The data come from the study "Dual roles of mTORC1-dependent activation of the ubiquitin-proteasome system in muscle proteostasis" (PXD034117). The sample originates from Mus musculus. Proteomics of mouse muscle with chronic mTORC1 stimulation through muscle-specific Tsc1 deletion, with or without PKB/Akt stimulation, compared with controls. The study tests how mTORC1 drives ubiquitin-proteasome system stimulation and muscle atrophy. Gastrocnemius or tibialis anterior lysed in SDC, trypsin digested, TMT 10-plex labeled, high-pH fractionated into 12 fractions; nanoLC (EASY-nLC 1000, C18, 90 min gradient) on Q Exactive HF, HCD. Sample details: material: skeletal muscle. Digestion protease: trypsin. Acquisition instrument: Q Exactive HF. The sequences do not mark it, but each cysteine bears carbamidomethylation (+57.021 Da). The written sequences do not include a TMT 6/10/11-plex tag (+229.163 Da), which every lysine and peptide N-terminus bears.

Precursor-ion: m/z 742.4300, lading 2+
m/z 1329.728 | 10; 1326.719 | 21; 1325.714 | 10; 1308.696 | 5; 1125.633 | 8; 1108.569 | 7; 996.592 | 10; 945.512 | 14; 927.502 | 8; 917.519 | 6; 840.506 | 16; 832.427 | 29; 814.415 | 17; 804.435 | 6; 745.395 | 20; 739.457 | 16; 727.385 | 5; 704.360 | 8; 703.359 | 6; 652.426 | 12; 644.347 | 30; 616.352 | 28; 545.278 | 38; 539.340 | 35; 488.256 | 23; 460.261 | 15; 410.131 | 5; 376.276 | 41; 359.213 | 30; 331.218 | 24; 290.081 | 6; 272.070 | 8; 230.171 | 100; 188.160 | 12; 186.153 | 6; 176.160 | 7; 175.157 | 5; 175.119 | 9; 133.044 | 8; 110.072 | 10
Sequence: EEGVTSLYK (0.99)
Mods: only the fixed ones
Molecular formula: C61[13C]8H112N12[15N]2O21
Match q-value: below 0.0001
Protein match: Mitochondrial carnitine/acylcarnitine carrier protein (Slc25a20, Q9Z2Z6)
Organism: Mus musculus
Residues the ladder does not order: none
What each peak is: tag ion (230.17), a1 (331.22), b1 (359.21), y1 (376.28), a2 (460.26), b2 (488.26), y2 (539.34), b3 (545.28), a4 (616.35), b4 (644.35), y3 (652.43), b5-H2O (727.39), y4 (739.46), b5 (745.40), a6 (804.44), b6-H2O (814.42), b6 (832.43), y5 (840.51), a7 (917.52), b7-H2O (927.50), b7 (945.51), y7 (996.59), b8 (1108.57), y8 (1125.63)